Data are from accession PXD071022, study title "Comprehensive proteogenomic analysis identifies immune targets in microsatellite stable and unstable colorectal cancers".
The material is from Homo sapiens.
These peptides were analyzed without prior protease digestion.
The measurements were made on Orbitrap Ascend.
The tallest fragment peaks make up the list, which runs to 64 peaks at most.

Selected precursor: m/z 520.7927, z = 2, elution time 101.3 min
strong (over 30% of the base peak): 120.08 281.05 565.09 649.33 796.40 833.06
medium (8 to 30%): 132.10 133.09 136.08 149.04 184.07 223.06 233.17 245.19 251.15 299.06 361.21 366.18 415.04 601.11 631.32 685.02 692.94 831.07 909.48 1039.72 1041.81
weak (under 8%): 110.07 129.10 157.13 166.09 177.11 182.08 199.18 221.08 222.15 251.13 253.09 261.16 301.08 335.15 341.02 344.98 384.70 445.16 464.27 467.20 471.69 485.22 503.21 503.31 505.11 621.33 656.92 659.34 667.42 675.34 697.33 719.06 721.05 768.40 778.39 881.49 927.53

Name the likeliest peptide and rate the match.
IHDPSVFLL - 99%

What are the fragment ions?
ion	m/z
imm. H	110.07
imm. F	120.08
y1	132.10
y2	245.19
b2	251.15
b3	366.18
a6	621.33
b6-H2O	631.32
b6	649.33
a7	768.40
b7-H2O	778.39
b7	796.40
a8	881.49
b8	909.48